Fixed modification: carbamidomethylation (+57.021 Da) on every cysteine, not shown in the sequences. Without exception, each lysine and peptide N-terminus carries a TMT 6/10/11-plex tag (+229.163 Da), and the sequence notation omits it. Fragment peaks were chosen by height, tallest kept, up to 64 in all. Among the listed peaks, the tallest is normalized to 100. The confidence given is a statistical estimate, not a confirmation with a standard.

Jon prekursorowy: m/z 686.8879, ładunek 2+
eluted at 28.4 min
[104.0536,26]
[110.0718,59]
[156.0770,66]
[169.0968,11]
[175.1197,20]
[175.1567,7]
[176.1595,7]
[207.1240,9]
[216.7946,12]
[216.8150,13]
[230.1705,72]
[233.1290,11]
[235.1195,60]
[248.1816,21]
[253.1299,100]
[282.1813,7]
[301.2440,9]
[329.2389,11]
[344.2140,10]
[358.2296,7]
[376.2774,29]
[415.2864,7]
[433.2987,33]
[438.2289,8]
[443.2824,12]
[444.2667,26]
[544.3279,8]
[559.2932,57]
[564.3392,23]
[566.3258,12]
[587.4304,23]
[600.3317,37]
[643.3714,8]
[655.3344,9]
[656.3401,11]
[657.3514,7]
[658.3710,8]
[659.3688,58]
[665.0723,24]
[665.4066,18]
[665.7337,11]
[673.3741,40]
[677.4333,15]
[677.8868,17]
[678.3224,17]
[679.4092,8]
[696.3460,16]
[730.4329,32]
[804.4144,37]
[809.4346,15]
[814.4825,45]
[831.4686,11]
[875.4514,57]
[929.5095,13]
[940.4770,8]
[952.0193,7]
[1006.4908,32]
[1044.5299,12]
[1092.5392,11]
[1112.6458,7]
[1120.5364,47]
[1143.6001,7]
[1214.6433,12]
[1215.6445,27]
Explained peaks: 376.2774 y1, 433.2987 y2, 564.3392 y3, 814.4825 y5, 929.5095 y6, 1044.5299 y7, 329.2389 b1, 444.2667 b2, 559.2932 b3, 696.3460 b4, 809.4346 b5, 940.4770 b6, 415.2864 y2-H2O, 301.2440 a1, 677.8868 parent-H2O++, 104.0536 imm M, 110.0718 imm H, 230.1705 intact tag
Best hit: VDDHLMGK
Est. probability: 99%
Mods: only the fixed ones; Formula: C54[13C]8H103N13[15N]2O17S; Error: +1.9 ppm; Matched intensity: 33%; Bonds covered: 7 of 7; Neutral mass: 1371.761 Da

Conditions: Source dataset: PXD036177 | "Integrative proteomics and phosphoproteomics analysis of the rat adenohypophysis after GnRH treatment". The sample material stems from Rattus norvegicus. Experimental condition: material: adenohypophysis; multiplexed conditions: negative control and GnRH (gonadorelin) treated. The protein sample was treated with trypsin for digestion. Mass spectrometer: Q Exactive HF. Fragmentation method: HCD.